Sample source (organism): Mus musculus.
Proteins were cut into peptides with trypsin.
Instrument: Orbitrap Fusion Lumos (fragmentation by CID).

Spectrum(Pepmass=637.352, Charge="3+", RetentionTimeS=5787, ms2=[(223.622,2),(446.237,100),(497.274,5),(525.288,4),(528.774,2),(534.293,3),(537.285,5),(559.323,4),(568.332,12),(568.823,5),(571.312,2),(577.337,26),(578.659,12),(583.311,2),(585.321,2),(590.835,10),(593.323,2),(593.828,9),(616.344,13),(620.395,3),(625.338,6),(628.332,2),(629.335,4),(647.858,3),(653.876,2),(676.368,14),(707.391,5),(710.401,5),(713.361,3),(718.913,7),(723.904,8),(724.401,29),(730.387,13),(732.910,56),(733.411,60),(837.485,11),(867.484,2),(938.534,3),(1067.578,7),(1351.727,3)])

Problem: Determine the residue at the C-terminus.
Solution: R = arginine.

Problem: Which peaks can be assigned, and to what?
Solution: 446.24 y4, 223.62 y4^2, 559.32 y5 +I, 616.34 y6 +G, 730.39 y7 +N, 537.29 y10^2 +TEL, 593.83 y11^2 +L, 707.39 y13^2 +QV, 497.27 b5, 625.34 b6 +Q, 724.40 b7 +V, 837.49 b8 +L, 938.53 b9 +T, 1067.58 b10 +E, 1351.73 b13 +LNG, 713.36 y7-17, 528.77 y10-17^2, 867.48 y16-18^2

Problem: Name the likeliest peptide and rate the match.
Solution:
1. ASPLQQVLTELNGIPSSR, probability 0.99

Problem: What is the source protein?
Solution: Ribosomal oxygenase 1 (Riox1, Q9JJF3), residues 144 to 161.

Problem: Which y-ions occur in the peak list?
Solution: y4, y5, y6, y7, y10, y11 and y13.

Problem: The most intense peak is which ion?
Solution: m/z 446.237 is labelled y4, which refers to the last 4 residues (PSSR), charge 1+.